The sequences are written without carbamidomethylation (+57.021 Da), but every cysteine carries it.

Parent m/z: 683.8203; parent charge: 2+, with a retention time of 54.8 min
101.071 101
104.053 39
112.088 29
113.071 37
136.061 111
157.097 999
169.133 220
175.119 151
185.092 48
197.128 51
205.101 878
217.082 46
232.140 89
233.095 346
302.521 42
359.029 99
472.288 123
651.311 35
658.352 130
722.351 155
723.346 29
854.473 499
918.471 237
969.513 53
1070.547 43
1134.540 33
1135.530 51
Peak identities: {"175.119": "y1+", "651.311": "y5+", "722.351": "y6+", "918.471": "y8+", "1134.540": "y10+", "233.095": "b2+", "472.288": "y4-CH4SO+", "658.352": "y6-CH4SO+", "854.473": "y8-CH4SO+", "1070.547": "y10-CH4SO+", "205.101": "a2+", "169.133": "PV-CO internal", "197.128": "PV internal", "217.082": "TD internal", "104.053": "imm. M", "112.088": "imm. R-NH3"}
Peptide call: TMTDPVADM(+15.99)LTR (90%)
Mods: oxidation on M9 | Molecular formula: C55H95N15O21S2 | Backbone bonds with an ion: 5 of 11 | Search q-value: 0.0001 | Protein match: Small ribosomal subunit protein uS8 (rpsH, A0A147EWJ9)

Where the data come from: Sampled organism(s): Microbacterium sp. LEw-1055. The sample: strain: Viu22. Digestion of the proteins employed trypsin. Instrument of acquisition: Q Exactive HF.